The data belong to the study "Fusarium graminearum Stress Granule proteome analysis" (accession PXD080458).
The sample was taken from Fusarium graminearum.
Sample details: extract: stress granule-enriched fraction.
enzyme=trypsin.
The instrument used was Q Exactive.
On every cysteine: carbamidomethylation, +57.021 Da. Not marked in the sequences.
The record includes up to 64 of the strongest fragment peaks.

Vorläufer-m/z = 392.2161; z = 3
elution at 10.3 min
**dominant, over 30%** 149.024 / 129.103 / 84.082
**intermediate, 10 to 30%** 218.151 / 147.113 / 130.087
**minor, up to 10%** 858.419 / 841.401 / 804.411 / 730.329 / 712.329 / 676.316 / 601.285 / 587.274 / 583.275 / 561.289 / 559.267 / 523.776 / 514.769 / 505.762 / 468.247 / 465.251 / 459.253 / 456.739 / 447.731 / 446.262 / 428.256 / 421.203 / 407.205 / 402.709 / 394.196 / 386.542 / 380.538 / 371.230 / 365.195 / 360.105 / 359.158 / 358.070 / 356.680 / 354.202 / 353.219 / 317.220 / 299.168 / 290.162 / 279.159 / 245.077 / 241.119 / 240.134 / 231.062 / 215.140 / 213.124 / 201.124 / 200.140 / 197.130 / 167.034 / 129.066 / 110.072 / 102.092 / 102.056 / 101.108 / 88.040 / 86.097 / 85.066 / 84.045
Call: KEIKDDEVAK (0.99)
Calculated monoisotopic mass: 1173.6241 Da
Precursor error: +2.0 ppm
Bonds covered: 9 of 9
Order not shown by the fragments: none
Fragment assignments:
84.082: Imm-K-NH3
129.103: y(1)-H2O+
130.087: y(1)-NH3+
147.113: y(1)+
218.151: y(2)+
86.097: Imm-L/I
386.542: prec-NH3+++
676.316: y(6)+
804.411: y(7)+
514.769: b(9)++
241.119: b(2)-NH3+
561.289: y(5)+
102.056: Imm-E
317.220: y(3)+
360.105: DDE internal
402.709: y(7)++
371.230: b(3)+
84.045: Imm-E-H2O
446.262: y(4)+
459.253: y(8)++
240.134: b(2)-H2O+
354.202: b(3)-NH3+
356.680: b(6)-NH3++
200.140: y(2)-H2O+
101.108: a(1)+
394.196: y(7)-NH3++
201.124: y(2)-NH3+
299.168: b(5)-NH3++
88.040: Imm-D
858.419: b(7)+
523.776: y(9)++
428.256: y(4)-H2O+
841.401: b(7)-NH3+
421.203: b(7)-NH3++
359.158: KDD internal
353.219: b(3)-H2O+
505.762: b(9)-H2O++
365.195: b(6)++